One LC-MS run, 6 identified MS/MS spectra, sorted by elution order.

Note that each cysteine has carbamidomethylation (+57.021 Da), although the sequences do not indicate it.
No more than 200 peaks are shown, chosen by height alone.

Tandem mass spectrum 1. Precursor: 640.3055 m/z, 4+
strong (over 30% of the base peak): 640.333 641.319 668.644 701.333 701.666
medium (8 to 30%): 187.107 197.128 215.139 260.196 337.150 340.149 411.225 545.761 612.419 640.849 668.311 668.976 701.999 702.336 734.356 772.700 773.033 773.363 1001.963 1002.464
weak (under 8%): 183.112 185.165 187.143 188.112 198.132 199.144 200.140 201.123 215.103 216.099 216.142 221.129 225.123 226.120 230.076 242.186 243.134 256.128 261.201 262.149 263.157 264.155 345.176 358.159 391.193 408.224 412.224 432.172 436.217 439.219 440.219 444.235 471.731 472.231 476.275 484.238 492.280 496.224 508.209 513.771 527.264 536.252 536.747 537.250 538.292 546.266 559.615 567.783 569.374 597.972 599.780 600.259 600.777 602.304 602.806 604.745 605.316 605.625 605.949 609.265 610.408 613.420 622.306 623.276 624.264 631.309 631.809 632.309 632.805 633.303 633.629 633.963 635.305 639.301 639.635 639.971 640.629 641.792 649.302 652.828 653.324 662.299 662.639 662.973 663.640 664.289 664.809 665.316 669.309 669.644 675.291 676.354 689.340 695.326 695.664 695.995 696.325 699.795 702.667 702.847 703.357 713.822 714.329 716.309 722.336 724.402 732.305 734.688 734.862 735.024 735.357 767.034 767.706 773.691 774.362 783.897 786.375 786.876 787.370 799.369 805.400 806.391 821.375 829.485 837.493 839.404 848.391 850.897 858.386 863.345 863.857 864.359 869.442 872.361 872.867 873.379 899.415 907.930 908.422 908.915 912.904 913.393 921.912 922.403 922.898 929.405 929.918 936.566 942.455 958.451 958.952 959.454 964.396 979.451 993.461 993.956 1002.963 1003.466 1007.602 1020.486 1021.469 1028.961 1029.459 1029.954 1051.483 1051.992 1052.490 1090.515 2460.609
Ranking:
- ELDVVSTNEKDKEEHEAESEIK, confident, 99%
Chemical formula: C106H172N28O45
Calculated mass: 2557.2031 Da
Protein: DNA primase (Prim1, A0A9J7J944)
Taxon: Cricetulus griseus
Fragment ions:
187.107,int(VS)
188.112,int(VS) 13C
199.144,int(VV)
215.103,int(DV)
215.139,a2+
216.099,int(TN)
216.142,a2+ 13C
225.123,b2-H2O+
242.186,y2-H2O+
243.134,b2+
260.196,y2+
261.201,y2+ 13C
340.149,b3-H2O+
358.159,b3+
432.172,int(STNE)
439.219,b4-H2O+
440.219,b4-H2O+ 13C
471.731,y8++
472.231,y8++ 13C
476.275,y4+
536.252,y9++
538.292,b5-H2O+
600.777,y10++
605.316,y5+
605.625,y15+++
664.809,y11++
665.316,y11++ 13C
668.311,y17+++
668.644,y17+++ 13C
668.976,y17+++ 13C2
669.309,y17+++ 13C3
676.354,y6+
701.333,y18+++
701.666,y18+++ 13C
701.999,y18+++ 13C2
702.336,y18+++ 13C3
713.822,y12-NH3++
714.329,y12-NH3++ 13C
722.336,y12++
734.356,y19+++
734.688,y19+++ 13C
735.024,y19+++ 13C2
735.357,y19+++ 13C3
772.700,y20+++
773.033,y20+++ 13C
773.363,y20+++ 13C2
773.691,y20+++ 13C3
786.375,y13++
786.876,y13++ 13C
805.400,y7+
850.897,y14++
899.415,y15-NH3++
907.930,y15++
942.455,y8+
958.451,y16++
958.952,y16++ 13C
959.454,y16++ 13C2
993.461,y17-NH3++
993.956,y17-NH3++ 13C
1001.963,y17++
1002.464,y17++ 13C
1002.963,y17++ 13C2
1003.466,y17++ 13C3
1051.483,y18++
1051.992,y18++ 13C
1052.490,y18++ 13C2

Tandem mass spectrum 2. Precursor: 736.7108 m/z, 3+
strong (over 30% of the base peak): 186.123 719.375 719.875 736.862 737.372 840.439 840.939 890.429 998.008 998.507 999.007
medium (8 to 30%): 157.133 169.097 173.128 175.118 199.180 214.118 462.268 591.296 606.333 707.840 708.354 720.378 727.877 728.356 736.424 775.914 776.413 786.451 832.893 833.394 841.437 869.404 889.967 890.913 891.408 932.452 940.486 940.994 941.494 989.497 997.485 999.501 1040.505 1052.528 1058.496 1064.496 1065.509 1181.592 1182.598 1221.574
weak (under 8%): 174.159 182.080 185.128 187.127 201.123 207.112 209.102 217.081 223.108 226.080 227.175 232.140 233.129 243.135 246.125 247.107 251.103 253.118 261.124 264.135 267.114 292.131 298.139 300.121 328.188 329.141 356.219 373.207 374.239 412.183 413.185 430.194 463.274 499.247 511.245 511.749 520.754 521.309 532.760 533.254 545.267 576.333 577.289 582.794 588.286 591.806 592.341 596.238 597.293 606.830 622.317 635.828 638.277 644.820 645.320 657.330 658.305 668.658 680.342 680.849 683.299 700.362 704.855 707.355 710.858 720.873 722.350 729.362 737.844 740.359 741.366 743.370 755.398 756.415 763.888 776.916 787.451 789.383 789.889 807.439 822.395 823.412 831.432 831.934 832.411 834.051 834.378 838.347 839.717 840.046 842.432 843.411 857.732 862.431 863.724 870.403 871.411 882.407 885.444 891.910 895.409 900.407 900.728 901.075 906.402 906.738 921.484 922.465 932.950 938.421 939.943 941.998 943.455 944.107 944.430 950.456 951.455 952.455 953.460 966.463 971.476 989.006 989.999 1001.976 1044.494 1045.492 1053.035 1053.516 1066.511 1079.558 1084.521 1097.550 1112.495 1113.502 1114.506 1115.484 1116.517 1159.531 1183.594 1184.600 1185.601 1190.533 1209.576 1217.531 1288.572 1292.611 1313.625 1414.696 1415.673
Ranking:
- NVDTVEIPEGRPDSQVPSLR, confident, 99%
Chemical formula: C93H154N28O34
Calculated mass: 2207.1182 Da
Fragment ions:
173.128,int(TV-CO)
175.118,y1+
186.123,a2+
187.127,a2+ 13C
201.123,int(TV)
214.118,b2+
217.081,int(DT)
243.135,int(EI)
329.141,b3+
412.183,b4-H2O+
413.185,b4-H2O+ 13C
430.194,b4+
511.245,b5-H2O+
597.293,b11-NH3++
606.333,y11++
606.830,y11++ 13C
658.305,b6+
710.858,y13-NH3++
719.375,y13++
719.875,y13++ 13C
720.378,y13++ 13C2
720.873,y13++ 13C3
775.914,y14++
776.413,y14++ 13C
776.916,y14++ 13C2
786.451,y7+
787.451,y7+ 13C
831.432,y15-H2O++
831.934,y15-NH3++
840.439,y15++
840.939,y15++ 13C
841.437,y15++ 13C2
889.967,y16++
940.486,y17++
940.994,y17++ 13C
941.494,y17++ 13C2
941.998,y17++ 13C3
989.006,y18-H2O++
989.497,y18-NH3++
989.999,y18-NH3++ 13C
997.485,b9+
998.008,y18++
998.507,y9+
999.501,y9+ 13C

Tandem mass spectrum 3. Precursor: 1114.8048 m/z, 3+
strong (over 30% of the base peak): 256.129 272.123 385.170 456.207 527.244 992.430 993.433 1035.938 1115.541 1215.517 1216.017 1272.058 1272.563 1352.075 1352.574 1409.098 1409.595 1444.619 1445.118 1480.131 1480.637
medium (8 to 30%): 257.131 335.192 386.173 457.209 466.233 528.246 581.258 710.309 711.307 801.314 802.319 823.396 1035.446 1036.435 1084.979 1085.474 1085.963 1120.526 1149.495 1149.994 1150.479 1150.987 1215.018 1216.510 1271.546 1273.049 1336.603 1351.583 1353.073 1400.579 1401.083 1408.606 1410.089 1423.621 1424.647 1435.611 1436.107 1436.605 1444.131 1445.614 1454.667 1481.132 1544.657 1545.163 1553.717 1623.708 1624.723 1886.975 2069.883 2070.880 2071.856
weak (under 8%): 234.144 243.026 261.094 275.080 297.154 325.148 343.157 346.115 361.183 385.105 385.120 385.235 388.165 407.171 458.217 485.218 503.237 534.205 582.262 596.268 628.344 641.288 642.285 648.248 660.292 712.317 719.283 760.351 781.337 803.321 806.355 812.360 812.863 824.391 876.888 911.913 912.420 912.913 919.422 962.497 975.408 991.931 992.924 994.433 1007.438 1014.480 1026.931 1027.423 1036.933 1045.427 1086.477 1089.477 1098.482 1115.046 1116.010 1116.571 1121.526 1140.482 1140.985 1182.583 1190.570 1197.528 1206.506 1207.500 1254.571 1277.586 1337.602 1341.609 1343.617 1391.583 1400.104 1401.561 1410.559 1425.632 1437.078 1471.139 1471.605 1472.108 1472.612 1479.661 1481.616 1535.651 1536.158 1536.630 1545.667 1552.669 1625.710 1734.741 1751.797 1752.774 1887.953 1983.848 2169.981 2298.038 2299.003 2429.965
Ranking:
- (+42.01)-AAAEAANCIMEVSCAQAESSEKPNAEDMTSK, confident, 99%
Chemical formula: C132H216N38O55S4
Calculated mass: 3341.4156 Da
Protein: type I protein arginine methyltransferase (Prmt1, G3IHC7)
Taxon: Cricetulus griseus
Fragment ions:
234.144,y2+
256.129,b3+
257.131,b3+ 13C
272.123,int(AAE)
275.080,int(NC)
335.192,y3+
346.115,int(ANC)
385.170,b4+
386.173,b4+ 13C
388.165,int(NCI)
456.207,b5+
457.209,b5+ 13C
458.217,b5+ 13C2
466.233,y4+
527.244,b6+
528.246,b6+ 13C
534.205,int(CIME)
581.258,y5+
582.262,y5+ 13C
641.288,b7+
660.292,y12-NH3++
710.309,y6+
711.307,y6+ 13C
712.317,y6+ 13C2
781.337,y7+
801.314,b8+
802.319,b8+ 13C
803.321,b8+ 13C2
812.360,y15++
812.863,y15++ 13C
911.913,y17++
912.420,y17++ 13C
975.408,y9-NH3+
991.931,y18++
992.430,y9+
993.433,y9+ 13C
994.433,y9+ 13C2
1026.931,y19-NH3++
1035.446,y19++
1045.427,b10+
1084.979,y20++
1085.474,y20++ 13C
1120.526,y10+
1121.526,y10+ 13C
1140.482,y21-H2O++
1140.985,y21-H2O++ 13C
1149.495,y21++
1149.994,y21++ 13C
1206.506,y22-NH3++
1215.018,y22++
1215.517,b23-H2O++
1216.017,b23-H2O++ 13C
1216.510,b23-H2O++ 13C2
1271.546,y23++
1272.058,y23++ 13C
1272.563,y23++ 13C2
1336.603,y12+
1337.602,y12+ 13C
1351.583,y24++
1400.104,y25-NH3++
1408.606,y25++
1423.621,y13+
1435.611,y26-NH3++
1436.107,y26-NH3++ 13C
1436.605,y26-NH3++ 13C2
1444.131,y26++
1471.139,y27-NH3++
1479.661,y27++
1535.651,y14-NH3+
1552.669,y14+
1623.708,y15+
1624.723,y15+ 13C
1734.741,y16-NH3+
1751.797,y16+
2069.883,y19+
2070.880,y19+ 13C

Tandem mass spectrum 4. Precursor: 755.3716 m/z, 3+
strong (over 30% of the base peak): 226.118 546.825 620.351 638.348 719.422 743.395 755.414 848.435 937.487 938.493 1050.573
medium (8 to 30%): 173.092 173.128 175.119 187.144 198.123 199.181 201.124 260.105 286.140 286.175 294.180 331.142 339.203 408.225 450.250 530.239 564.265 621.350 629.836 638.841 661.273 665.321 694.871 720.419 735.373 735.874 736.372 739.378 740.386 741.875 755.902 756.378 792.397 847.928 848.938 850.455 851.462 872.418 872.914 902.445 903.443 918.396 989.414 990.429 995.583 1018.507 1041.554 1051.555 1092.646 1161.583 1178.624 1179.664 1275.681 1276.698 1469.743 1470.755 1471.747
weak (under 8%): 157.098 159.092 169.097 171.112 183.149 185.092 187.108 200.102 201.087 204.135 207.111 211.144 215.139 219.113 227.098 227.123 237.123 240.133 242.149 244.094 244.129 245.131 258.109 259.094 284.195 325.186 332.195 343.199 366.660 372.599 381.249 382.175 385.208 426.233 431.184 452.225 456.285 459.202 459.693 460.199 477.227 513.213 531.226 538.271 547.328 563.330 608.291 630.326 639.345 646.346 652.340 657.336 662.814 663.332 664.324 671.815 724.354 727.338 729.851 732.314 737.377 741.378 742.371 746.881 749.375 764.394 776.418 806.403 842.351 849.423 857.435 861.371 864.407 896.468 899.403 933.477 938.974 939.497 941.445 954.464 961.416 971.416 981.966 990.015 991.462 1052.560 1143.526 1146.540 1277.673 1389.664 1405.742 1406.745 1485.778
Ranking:
- MQAQAMAEGAPQLSMVGLFQR, confident, 99%
Chemical formula: C96H158N28O29S3
Calculated mass: 2263.0912 Da
Fragment ions:
175.119,y1+
226.118,int(GAP)
227.123,int(GAP) 13C
258.109,int(AEG)
260.105,b2+
331.142,b3+
339.203,int(PQL)
426.233,int(PQLS)
450.250,y3+
459.202,b4+
513.213,b5-NH3+
530.239,b5+
563.330,y4+
620.351,y5+
621.350,y5+ 13C
629.836,y11-NH3++
638.348,y11++
661.273,b6+
719.422,y6+
732.314,b7+
749.375,precursor-H2O+++
850.455,y7+
851.462,y7+ 13C
861.371,b8+
918.396,b9+
937.487,y8+
938.493,y8+ 13C
939.497,y8+ 13C2
961.416,a10+
971.416,b10-H2O+
989.414,b10+
1050.573,y9+
1178.624,y10+
1275.681,y11+

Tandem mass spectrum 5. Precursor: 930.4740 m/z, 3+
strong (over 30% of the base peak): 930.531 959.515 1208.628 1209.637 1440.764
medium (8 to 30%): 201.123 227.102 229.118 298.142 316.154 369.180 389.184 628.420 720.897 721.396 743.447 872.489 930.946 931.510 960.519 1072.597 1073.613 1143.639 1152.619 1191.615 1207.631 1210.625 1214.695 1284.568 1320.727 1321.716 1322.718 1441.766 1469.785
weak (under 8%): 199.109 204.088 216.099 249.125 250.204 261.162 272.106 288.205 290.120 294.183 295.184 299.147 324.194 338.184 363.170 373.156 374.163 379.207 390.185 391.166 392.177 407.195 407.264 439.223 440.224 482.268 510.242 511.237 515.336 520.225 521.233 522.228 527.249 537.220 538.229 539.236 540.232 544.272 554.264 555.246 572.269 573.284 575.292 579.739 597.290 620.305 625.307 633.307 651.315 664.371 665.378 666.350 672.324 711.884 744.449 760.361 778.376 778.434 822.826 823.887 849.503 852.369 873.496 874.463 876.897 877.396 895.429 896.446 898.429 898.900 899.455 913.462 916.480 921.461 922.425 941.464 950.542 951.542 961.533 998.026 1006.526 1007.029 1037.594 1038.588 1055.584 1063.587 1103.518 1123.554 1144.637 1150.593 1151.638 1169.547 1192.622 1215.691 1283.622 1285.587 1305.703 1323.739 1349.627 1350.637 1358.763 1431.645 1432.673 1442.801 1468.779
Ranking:
- EVLDYSAPTTNGTPEAALSEDINLIR, probable, 90%
Chemical formula: C120H193N31O45
Calculated mass: 2788.3767 Da
Protein: Signal recognition particle receptor subunit alpha (Srpra, G3HFJ5)
Taxon: Cricetulus griseus
Fragment ions:
201.123,a2+
229.118,b2+
288.205,y2+
298.142,int(PEA)
299.147,int(PEA) 13C
324.194,b3-H2O+
369.180,int(PEAA)
439.223,b4-H2O+
440.224,b4-H2O+ 13C
482.268,int(PEAAL)
515.336,y4+
572.269,int(PTTNGT)
620.305,b5+
628.420,y5+
711.884,y13-H2O++
720.897,y13++
721.396,y13++ 13C
743.447,y6+
744.449,y6+ 13C
760.361,b7-H2O+
778.376,b7+
872.489,y7+
873.496,y7+ 13C
959.515,y8+
960.519,y8+ 13C
998.026,y19-NH3++
1006.526,y19++
1007.029,y19++ 13C
1055.584,y9-NH3+
1072.597,y9+
1143.639,y10+
1144.637,y10+ 13C
1214.695,y11+
1215.691,y11+ 13C
1349.627,b13+
1350.637,b13+ 13C
1440.764,y13+
1441.766,y13+ 13C

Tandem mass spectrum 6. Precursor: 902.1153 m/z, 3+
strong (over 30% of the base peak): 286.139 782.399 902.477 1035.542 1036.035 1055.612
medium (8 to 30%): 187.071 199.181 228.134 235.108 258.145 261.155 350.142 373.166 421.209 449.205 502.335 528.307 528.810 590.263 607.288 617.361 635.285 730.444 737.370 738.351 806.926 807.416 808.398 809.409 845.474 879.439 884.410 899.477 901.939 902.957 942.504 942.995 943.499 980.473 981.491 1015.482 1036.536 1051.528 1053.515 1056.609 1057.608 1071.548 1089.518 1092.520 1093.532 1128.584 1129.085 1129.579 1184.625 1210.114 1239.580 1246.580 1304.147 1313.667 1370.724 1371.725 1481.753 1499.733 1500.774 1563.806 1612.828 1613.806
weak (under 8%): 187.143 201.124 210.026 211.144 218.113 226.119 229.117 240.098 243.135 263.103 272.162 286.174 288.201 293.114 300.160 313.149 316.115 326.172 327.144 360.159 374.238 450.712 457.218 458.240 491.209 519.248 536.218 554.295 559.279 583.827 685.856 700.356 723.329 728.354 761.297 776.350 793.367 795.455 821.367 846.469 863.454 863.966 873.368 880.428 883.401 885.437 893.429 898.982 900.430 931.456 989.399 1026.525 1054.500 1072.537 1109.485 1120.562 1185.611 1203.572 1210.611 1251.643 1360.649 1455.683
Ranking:
- VGEYWWSAILEGEEPIDIDKINK, confident, 99%
Chemical formula: C125H186N28O39
Calculated mass: 2703.3432 Da
Protein: NudC domain-containing protein 3 (Nudcd3, G3HMA9)
Taxon: Cricetulus griseus
Fragment ions:
187.071,int(GE)
201.124,int(ID-CO)
211.144,int(PI)
228.134,int(IN)
229.117,int(ID)
243.135,int(LE)
258.145,a3+
261.155,y2+
272.162,int(SAI)
286.139,b3+
293.114,int(EY)
316.115,int(EGE)
326.172,int(PID)
373.166,int(WW)
374.238,y3+
421.209,a4+
449.205,b4+
458.240,int(WSAI)
502.335,y4+
528.307,y9++
528.810,y9++ 13C
536.218,int(GEYW)
583.827,y10-H2O++
607.288,a5+
617.361,y5+
635.285,b5+
685.856,y12++
730.444,y6+
793.367,a6+
806.926,y14++
821.367,b6+
845.474,y7+
863.454,y15++
898.982,y16++
899.477,y16++ 13C
942.504,y17++
1026.525,y18-H2O++
1035.542,y18++
1055.612,y9+
1056.609,y9+ 13C
1057.608,y9+ 13C2
1092.520,b9+
1093.532,b9+ 13C
1128.584,y19++
1129.085,y19++ 13C
1129.579,y19++ 13C2
1210.114,y20++
1210.611,y20++ 13C
1370.724,y12+
1371.725,y12+ 13C
1481.753,y13-H2O+
1499.733,y13+
1612.828,y14+

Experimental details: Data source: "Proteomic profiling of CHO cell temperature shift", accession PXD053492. Taxonomy: Cricetulus griseus. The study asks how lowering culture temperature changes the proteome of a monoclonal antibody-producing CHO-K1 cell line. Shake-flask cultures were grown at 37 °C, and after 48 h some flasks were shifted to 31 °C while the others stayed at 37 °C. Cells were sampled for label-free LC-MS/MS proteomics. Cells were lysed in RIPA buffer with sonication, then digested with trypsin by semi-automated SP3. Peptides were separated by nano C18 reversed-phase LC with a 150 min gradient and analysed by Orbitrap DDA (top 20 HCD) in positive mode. Conditions of this sample: strain: CHO-K1 (monoclonal antibody producing); material: cells; medium: SFM-II; treatment: 37 °C (no shift). Proteolysis was carried out with trypsin. MS instrument: Orbitrap Eclipse | fragmentation: HCD.